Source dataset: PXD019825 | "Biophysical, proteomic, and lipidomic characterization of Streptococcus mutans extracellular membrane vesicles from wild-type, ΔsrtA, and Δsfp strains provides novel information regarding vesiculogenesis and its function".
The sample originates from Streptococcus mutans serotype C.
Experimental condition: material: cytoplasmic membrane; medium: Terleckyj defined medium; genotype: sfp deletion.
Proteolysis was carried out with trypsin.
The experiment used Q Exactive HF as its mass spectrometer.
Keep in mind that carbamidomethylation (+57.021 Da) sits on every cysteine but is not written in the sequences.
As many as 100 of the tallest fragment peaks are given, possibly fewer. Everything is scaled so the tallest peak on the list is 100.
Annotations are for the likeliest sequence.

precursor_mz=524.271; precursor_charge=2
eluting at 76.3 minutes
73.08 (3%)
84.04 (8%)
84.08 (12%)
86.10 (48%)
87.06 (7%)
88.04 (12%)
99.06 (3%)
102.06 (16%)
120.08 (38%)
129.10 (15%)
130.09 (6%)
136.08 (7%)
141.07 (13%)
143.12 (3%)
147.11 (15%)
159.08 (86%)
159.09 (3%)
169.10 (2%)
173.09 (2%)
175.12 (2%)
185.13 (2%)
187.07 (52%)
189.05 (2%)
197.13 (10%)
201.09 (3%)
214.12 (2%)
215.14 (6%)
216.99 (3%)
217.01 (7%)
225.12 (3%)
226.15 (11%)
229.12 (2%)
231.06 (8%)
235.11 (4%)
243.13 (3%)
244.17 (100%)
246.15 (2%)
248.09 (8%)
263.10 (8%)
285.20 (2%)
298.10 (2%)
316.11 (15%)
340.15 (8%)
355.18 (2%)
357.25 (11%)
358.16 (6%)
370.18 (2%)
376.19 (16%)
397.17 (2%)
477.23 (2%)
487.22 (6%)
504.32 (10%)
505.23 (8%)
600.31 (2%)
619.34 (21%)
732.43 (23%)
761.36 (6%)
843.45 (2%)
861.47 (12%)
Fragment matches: {"84.04": "E-H2O immonium", "84.08": "K-NH3 immonium", "86.10": "L/I immonium", "88.04": "a1", "102.06": "E immonium", "120.08": "F immonium", "129.10": "y1-H2O", "130.09": "y1-NH3", "147.11": "y1", "159.08": "a2", "173.09": "int(AE-CO)", "187.07": "b2", "201.09": "int(AE)", "215.14": "int(EI-CO)", "225.12": "int(EI-H2O)", "226.15": "y2-H2O", "229.12": "int(ID)", "235.11": "int(DF-CO)", "243.13": "int(EI)", "244.17": "y2", "263.10": "int(DF)", "298.10": "b3-H2O", "316.11": "b3", "340.15": "int(EID-H2O)", "357.25": "y3", "358.16": "int(EID)", "376.19": "int(IDF)", "504.32": "y4", "505.23": "int(EIDF)", "619.34": "y5", "732.43": "y6", "861.47": "y7"}
Best match: DAEIDFLPK, 0.99
Modifications: none | Chemical formula: C48H74N10O16 | Bond coverage: 7 of 8 | Protein: Polyribonucleotide nucleotidyltransferase (pnp, Q8DWB2) | Protein positions: 331-339 | Precursor neutral mass: 1046.527 Da | Peptide ends: one end was not made by the enzyme | Residues the ladder does not order: D1-A2